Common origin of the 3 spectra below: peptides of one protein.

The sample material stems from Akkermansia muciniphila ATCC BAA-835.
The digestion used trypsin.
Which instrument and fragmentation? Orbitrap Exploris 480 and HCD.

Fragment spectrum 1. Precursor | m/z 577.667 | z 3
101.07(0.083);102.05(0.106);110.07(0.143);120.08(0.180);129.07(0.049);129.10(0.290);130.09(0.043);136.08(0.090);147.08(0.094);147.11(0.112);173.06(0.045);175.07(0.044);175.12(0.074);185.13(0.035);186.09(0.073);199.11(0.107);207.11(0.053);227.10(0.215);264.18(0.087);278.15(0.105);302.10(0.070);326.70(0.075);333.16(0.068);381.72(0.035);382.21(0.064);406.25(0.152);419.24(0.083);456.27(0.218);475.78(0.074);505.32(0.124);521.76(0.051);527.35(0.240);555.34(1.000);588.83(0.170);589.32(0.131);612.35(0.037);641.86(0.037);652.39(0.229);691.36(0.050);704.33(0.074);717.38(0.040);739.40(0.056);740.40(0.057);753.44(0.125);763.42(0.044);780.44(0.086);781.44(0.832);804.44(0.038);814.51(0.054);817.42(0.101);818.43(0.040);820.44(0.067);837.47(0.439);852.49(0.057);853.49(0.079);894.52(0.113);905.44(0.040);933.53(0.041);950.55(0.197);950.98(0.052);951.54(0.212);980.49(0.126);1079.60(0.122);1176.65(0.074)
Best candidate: RIWVPELGQFVKMK
ID confidence: 99%
Fragment annotation:
101.07(0.083) "immonium Q";102.05(0.106) "immonium E";110.07(0.143) "n/a";120.08(0.180) "immonium F";129.07(0.049) "n/a";129.10(0.290) "y1-H2O";130.09(0.043) "y1-NH3";136.08(0.090) "n/a";147.08(0.094) "n/a";147.11(0.112) "y1";173.06(0.045) "n/a";175.07(0.044) "n/a";175.12(0.074) "n/a";185.13(0.035) "n/a";186.09(0.073) "internal-GQ";199.11(0.107) "internal-PE-CO";207.11(0.053) "n/a";227.10(0.215) "internal-PE";264.18(0.087) "n/a";278.15(0.105) "y2";302.10(0.070) "n/a";326.70(0.075) "b5++";333.16(0.068) "internal-GQF";381.72(0.035) "n/a";382.21(0.064) "b6-H2O++";406.25(0.152) "y3";419.24(0.083) "y7++";456.27(0.218) "b3";475.78(0.074) "y8++";505.32(0.124) "y4";521.76(0.051) "n/a";527.35(0.240) "a4";555.34(1.000) "b4";588.83(0.170) "y10++";589.32(0.131) "n/a";612.35(0.037) "n/a";641.86(0.037) "n/a";652.39(0.229) "b5";691.36(0.050) "n/a";704.33(0.074) "n/a";717.38(0.040) "n/a";739.40(0.056) "n/a";740.40(0.057) "n/a";753.44(0.125) "a6";763.42(0.044) "b6-H2O";780.44(0.086) "y6";781.44(0.832) "b6";804.44(0.038) "n/a";814.51(0.054) "n/a";817.42(0.101) "n/a";818.43(0.040) "n/a";820.44(0.067) "y7-NH3";837.47(0.439) "y7";852.49(0.057) "n/a";853.49(0.079) "n/a";894.52(0.113) "b7";905.44(0.040) "n/a";933.53(0.041) "b8-H2O";950.55(0.197) "y8";950.98(0.052) "n/a";951.54(0.212) "b8";980.49(0.126) "n/a";1079.60(0.122) "b9";1176.65(0.074) "y10"

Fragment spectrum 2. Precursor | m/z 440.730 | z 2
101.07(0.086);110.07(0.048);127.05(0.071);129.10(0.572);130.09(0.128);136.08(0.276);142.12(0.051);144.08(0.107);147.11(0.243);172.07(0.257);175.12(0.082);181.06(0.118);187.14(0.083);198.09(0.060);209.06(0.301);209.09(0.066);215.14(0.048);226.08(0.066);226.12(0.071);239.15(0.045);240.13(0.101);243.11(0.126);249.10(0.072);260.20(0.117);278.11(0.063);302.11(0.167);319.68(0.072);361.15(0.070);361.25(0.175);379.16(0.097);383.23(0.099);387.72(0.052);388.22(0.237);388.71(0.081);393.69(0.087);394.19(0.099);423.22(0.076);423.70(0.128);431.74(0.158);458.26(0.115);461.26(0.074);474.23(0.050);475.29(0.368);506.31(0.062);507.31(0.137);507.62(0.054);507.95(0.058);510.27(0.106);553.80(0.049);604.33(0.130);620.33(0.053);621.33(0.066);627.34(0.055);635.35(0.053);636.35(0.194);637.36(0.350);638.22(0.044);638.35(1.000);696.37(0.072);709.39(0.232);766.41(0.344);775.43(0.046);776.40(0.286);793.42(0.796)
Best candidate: NGAYNTLK
ID confidence: 99%
Fragment annotation:
101.07(0.086) "n/a";110.07(0.048) "n/a";127.05(0.071) "n/a";129.10(0.572) "y1-H2O";130.09(0.128) "y1-NH3";136.08(0.276) "immonium Y";142.12(0.051) "n/a";144.08(0.107) "a2";147.11(0.243) "y1";172.07(0.257) "b2";175.12(0.082) "n/a";181.06(0.118) "n/a";187.14(0.083) "n/a";198.09(0.060) "n/a";209.06(0.301) "n/a";209.09(0.066) "n/a";215.14(0.048) "n/a";226.08(0.066) "b3-NH3";226.12(0.071) "n/a";239.15(0.045) "n/a";240.13(0.101) "n/a";243.11(0.126) "b3";249.10(0.072) "n/a";260.20(0.117) "y2";278.11(0.063) "n/a";302.11(0.167) "n/a";319.68(0.072) "y5++";361.15(0.070) "internal-YNT-H2O";361.25(0.175) "y3";379.16(0.097) "internal-YNT";383.23(0.099) "n/a";387.72(0.052) "n/a";388.22(0.237) "n/a";388.71(0.081) "n/a";393.69(0.087) "n/a";394.19(0.099) "n/a";423.22(0.076) "n/a";423.70(0.128) "n/a";431.74(0.158) "n/a";458.26(0.115) "y4-NH3";461.26(0.074) "n/a";474.23(0.050) "n/a";475.29(0.368) "y4";506.31(0.062) "n/a";507.31(0.137) "n/a";507.62(0.054) "n/a";507.95(0.058) "n/a";510.27(0.106) "n/a";553.80(0.049) "n/a";604.33(0.130) "n/a";620.33(0.053) "y5-H2O";621.33(0.066) "y5-NH3";627.34(0.055) "n/a";635.35(0.053) "n/a";636.35(0.194) "n/a";637.36(0.350) "n/a";638.22(0.044) "n/a";638.35(1.000) "y5";696.37(0.072) "n/a";709.39(0.232) "y6";766.41(0.344) "y7";775.43(0.046) "n/a";776.40(0.286) "n/a";793.42(0.796) "n/a"

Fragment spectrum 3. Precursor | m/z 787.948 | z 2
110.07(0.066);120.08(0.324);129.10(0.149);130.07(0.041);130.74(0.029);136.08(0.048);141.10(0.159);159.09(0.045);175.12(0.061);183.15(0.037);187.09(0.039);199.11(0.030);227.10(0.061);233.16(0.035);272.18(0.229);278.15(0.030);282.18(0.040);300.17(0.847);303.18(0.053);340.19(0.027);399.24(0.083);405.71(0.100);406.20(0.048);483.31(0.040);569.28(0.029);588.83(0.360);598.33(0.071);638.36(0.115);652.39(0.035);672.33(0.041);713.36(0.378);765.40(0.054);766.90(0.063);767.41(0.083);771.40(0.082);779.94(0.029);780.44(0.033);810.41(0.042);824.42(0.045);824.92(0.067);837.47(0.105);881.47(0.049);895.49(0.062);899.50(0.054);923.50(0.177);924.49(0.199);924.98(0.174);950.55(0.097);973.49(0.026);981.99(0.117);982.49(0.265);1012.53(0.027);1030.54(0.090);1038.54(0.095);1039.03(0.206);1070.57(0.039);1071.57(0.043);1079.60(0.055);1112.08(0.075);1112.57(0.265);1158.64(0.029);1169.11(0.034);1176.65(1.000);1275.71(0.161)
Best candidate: IWVPELGQFVKMK
ID confidence: 99%
Fragment annotation:
110.07(0.066) "n/a";120.08(0.324) "immonium F";129.10(0.149) "y1-H2O";130.07(0.041) "n/a";130.74(0.029) "n/a";136.08(0.048) "n/a";141.10(0.159) "n/a";159.09(0.045) "immonium W";175.12(0.061) "n/a";183.15(0.037) "n/a";187.09(0.039) "n/a";199.11(0.030) "internal-PE-CO";227.10(0.061) "internal-PE";233.16(0.035) "n/a";272.18(0.229) "a2";278.15(0.030) "y2";282.18(0.040) "n/a";300.17(0.847) "b2";303.18(0.053) "n/a";340.19(0.027) "n/a";399.24(0.083) "b3";405.71(0.100) "n/a";406.20(0.048) "n/a";483.31(0.040) "n/a";569.28(0.029) "n/a";588.83(0.360) "y10++";598.33(0.071) "n/a";638.36(0.115) "y11++";652.39(0.035) "y5";672.33(0.041) "internal-PELGQF";713.36(0.378) "n/a";765.40(0.054) "n/a";766.90(0.063) "n/a";767.41(0.083) "n/a";771.40(0.082) "n/a";779.94(0.029) "n/a";780.44(0.033) "y6";810.41(0.042) "n/a";824.42(0.045) "n/a";824.92(0.067) "n/a";837.47(0.105) "y7";881.47(0.049) "n/a";895.49(0.062) "n/a";899.50(0.054) "n/a";923.50(0.177) "b8";924.49(0.199) "n/a";924.98(0.174) "n/a";950.55(0.097) "y8";973.49(0.026) "n/a";981.99(0.117) "n/a";982.49(0.265) "n/a";1012.53(0.027) "n/a";1030.54(0.090) "n/a";1038.54(0.095) "n/a";1039.03(0.206) "n/a";1070.57(0.039) "b9";1071.57(0.043) "b9 M+1";1079.60(0.055) "y9";1112.08(0.075) "n/a";1112.57(0.265) "n/a";1158.64(0.029) "y10-H2O";1169.11(0.034) "n/a";1176.65(1.000) "y10";1275.71(0.161) "y11"

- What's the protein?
  Large ribosomal subunit protein bL28 (rpmB, B2URC9).

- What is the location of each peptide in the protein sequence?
  RIWVPELGQFVKMK (50-63), IWVPELGQFVKMK (51-63), NGAYNTLK (75-82).

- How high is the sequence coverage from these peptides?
  Residues covered: 22; residues in the protein: 87; coverage: 25%.